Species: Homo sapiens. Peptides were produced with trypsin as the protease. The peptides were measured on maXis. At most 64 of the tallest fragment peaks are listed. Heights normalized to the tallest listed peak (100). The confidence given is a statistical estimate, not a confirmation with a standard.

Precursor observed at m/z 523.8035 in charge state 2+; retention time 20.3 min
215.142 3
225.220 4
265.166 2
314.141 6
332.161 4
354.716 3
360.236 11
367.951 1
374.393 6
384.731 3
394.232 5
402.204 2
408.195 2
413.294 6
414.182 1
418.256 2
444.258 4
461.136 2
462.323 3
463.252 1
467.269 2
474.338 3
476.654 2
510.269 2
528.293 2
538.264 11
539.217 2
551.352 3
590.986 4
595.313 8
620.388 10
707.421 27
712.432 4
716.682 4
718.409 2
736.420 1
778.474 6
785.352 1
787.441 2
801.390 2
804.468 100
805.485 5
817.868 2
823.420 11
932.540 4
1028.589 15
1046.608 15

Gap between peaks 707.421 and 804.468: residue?
The separation is 97.047, consistent with proline (P) at residue mass 97.053.

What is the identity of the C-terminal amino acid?
Arginine, symbol R.

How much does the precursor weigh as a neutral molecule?
Evaluating 2 × (m/z − 1.00728) gives 1045.592 Da.

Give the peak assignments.
360.236: y3 +GKR | 620.388: y5 +FL | 707.421: y6 +S | 804.468: y7 +P | 787.441: y7-NH3 | 394.232: y7-NH3^2 | 215.142: a2 | 332.161: internal-PSF

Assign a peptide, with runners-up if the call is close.
ELPSFLGKR
Match confidence: strong, 95%